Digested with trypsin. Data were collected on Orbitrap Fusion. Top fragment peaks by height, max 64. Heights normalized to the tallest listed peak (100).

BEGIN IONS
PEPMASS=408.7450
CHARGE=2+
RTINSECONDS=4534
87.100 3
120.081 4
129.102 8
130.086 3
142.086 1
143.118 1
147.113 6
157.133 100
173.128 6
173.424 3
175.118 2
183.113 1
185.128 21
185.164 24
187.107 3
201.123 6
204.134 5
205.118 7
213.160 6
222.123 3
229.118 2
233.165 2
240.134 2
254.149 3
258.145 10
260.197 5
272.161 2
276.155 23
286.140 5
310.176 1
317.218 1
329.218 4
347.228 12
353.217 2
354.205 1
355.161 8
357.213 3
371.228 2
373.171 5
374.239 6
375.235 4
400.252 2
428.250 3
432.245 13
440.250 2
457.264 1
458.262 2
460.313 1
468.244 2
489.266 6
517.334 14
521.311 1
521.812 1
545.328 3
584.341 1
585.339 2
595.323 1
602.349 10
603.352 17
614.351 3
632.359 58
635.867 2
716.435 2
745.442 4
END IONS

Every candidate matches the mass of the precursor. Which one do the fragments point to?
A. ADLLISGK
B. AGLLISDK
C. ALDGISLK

C, i.e. ALDGISLK. Ion types: b and y; matched: 4 for A, 2 for B and 8 for C.

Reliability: 0.99
Ion assignments: y1 147.113 | y2 260.197 | y3 347.228 | y4 460.313 | y5 517.334 | y6 632.359 | y7 745.442 | b2 185.128 | y1-18 129.102 | y1-17 130.086 | y3-18 329.218 | y6-18 614.351 | a2 157.133 | a3 272.161 | internal IS-28 173.128 | internal IS-18 183.113 | internal IS 201.123 | internal LD 229.118 | internal GIS-18 240.134 | internal GIS 258.145 | internal LDG 286.140 | internal GISL 371.228 | internal DGIS 373.171